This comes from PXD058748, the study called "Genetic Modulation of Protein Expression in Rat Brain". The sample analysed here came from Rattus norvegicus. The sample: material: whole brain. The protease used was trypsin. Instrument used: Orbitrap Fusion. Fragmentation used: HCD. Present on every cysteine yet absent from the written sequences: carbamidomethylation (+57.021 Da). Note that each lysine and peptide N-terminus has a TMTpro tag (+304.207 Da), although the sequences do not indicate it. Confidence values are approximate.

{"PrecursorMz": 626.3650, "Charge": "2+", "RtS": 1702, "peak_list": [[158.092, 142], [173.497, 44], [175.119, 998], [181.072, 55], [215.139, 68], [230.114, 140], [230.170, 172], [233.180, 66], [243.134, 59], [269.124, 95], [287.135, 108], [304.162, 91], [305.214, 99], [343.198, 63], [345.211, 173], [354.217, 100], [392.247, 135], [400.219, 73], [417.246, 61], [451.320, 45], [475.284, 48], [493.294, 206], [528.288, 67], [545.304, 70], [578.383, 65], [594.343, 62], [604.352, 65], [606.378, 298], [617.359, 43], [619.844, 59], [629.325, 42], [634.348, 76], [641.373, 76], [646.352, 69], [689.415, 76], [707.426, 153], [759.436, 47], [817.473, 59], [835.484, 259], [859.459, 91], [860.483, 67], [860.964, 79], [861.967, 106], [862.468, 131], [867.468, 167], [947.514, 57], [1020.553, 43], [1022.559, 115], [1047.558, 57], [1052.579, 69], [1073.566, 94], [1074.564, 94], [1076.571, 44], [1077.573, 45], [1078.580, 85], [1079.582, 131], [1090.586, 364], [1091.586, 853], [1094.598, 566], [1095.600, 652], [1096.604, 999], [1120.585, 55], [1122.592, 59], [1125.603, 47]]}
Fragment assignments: y(1) +R 175.119 | y(2) +E 304.162 | y(3) +I 417.246 | y(4) +Q 545.304 | y(5) +T 646.352 | y(6) +I 759.436 | y(7) +T 860.483 | b(1) +S 392.247 | b(2) +T 493.294 | b(3) +I 606.378 | b(4) +T 707.426 | b(5) +Q 835.484 | y(1)-NH3 158.092 | y(2)-NH3 287.135 | y(3)-NH3 400.219 | y(5)-NH3 629.325 | b(2)-H2O 475.284 | b(4)-H2O 689.415 | b(5)-H2O 817.473 | a(3) 578.383 | parent-H2O(2+) 617.359 | ITQ internal 343.198 | intact tag 305.214
Hits:
1) STITQIER (confidence 99%)
Mods: only the fixed ones
Elemental formula: C47[13C]7H95N13[15N]2O18
Calculated monoisotopic mass: 1250.7155 Da
Precursor error: -0.0 ppm
Bonds covered: 7 of 7
Protein match: Solute carrier organic anion transporter family member 1C1 (Slco1c1, Q9EPZ7)
Organism: Rattus norvegicus